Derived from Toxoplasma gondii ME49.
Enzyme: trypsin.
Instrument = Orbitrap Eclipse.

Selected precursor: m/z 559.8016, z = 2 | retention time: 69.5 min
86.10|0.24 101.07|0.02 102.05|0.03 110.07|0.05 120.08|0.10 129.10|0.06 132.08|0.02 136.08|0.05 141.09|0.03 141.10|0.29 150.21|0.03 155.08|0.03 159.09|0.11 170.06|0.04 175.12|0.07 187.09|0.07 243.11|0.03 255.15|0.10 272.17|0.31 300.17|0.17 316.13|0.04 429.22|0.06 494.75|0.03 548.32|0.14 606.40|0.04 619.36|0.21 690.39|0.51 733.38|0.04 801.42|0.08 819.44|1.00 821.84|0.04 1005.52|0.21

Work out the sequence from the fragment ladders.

The precursor sits at m/z 559.8016 with charge 2+, so the neutral mass is 1117.589 Da.

From a start of water plus a proton (19.018), the y ions read from the C-terminal end:
y1 175.12: +156.10 = R
y2 272.17: +97.05 = P
y4 548.32: +276.15 = possibly L/I + Y
y5 619.36: +71.04 = A
y6 690.39: +71.03 = A
y7 819.44: +129.05 = E
y8 1005.52: +186.08 = W
Beyond the last y ion, up to the whole peptide (MH+): 113.08 = L/I

b series, N-terminal residue first, counted from a proton (1.007):
b2 300.17: +299.16 = possibly L/I + W
b3 429.22: +129.05 = E

Combined: LWEAA[276.15]PR. These steps give only the mass of each gap. L = Leu or Ile.

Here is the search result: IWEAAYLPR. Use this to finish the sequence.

Gap 276.15 -> YL (276.147)
Peptide mass: 1117.592 Da (calculated).

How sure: 99%
Fragment annotation: 175.12 (y1) | 272.17 (y2) | 548.32 (y4) | 619.36 (y5) | 690.39 (y6) | 819.44 (y7) | 1005.52 (y8) | 300.17 (b2) | 429.22 (b3) | 255.15 (y2-NH3) | 801.42 (y7-H2O) | 494.75 (y8-NH3^2+) | 316.13 (WE internal) | 86.10 (imm. L/I) | 102.05 (imm. E) | 136.08 (imm. Y) | 159.09 (imm. W)